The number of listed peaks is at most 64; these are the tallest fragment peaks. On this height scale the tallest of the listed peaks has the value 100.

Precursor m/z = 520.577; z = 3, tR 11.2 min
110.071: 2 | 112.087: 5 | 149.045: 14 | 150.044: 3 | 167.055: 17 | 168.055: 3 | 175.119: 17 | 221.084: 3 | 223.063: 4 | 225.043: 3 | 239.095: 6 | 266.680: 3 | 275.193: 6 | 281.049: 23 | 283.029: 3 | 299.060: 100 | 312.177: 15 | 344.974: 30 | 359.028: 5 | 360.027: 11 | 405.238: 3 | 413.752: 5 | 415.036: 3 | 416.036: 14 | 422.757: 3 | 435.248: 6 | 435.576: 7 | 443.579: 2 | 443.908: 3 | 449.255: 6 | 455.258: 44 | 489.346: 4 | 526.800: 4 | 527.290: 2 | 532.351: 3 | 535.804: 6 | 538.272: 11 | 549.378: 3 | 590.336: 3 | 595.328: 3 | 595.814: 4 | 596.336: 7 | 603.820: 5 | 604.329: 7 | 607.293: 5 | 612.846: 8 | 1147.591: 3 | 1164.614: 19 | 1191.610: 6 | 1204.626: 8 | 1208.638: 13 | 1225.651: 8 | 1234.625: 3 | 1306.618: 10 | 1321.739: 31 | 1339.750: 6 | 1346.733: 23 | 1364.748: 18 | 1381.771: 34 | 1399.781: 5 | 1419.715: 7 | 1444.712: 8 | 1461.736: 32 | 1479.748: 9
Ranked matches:
1. [TMTpro]-ARS[Phospho]RS[Phospho]PEHR (confidence 0.90)
Chemical formula: C51[13C]7H101N21[15N]2O23P2
Theoretical neutral mass: 1558.7091 Da
Explained intensity: 9%
Bond coverage: 4 of 8
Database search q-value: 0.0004
Taxon: Mus musculus
Residues the ladder does not order: A1-R2, S3-S5, P6-E7
Fragment assignments: 110.071 (Imm-H) | 112.087 (Imm-R-17) | 175.119 (y1) | 266.680 (b2(2+)) | 312.177 (y2) | 532.351 (b2) | 538.272 (y4) | 607.293 (y5-98)

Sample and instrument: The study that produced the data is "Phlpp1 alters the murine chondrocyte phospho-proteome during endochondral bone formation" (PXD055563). Taxonomy: Mus musculus. Recorded for this sample: material: chondrocytes; extract: phosphopeptide enriched (Fe-NTA); fraction: 05. Digest: trypsin. The instrument used was Orbitrap Fusion Lumos.